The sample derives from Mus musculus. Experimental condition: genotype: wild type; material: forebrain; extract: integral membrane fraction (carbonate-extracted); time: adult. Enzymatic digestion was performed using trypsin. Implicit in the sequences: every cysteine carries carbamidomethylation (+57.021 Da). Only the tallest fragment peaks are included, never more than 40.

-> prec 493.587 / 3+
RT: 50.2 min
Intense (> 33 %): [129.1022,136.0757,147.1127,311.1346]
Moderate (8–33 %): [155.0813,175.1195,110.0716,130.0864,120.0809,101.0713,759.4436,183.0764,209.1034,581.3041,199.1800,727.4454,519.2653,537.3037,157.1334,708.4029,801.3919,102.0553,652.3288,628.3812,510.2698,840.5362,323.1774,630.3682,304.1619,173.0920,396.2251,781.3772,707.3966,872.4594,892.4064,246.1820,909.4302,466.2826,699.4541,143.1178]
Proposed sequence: EAQLKQEDGSFVK
ID confidence: high
Modifications: none; Theoretical neutral mass: 1477.7413 Da; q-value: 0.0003; Protein: Tyrosine-protein kinase receptor TYRO3 (Tyro3, P55144); Protein positions: 524-536; Organism: Mus musculus; Observed mass: 1477.739 Da; Order not shown by the fragments: E1-L4, G9-F11
Peaks accounted for: 101.0713 is imm(Q), 102.0553 is a1, 120.0809 is imm(F), 129.1022 is y1-H2O, 130.0864 is y1-NH3, 147.1127 is y1, 173.0920 is a2, 183.0764 is b2-H2O, 246.1820 is y2, 311.1346 is b3-H2O, 519.2653 is y9²⁺, 537.3037 is y5, 652.3288 is y6, 781.3772 is y7, 892.4064 is y8-NH3, 909.4302 is y8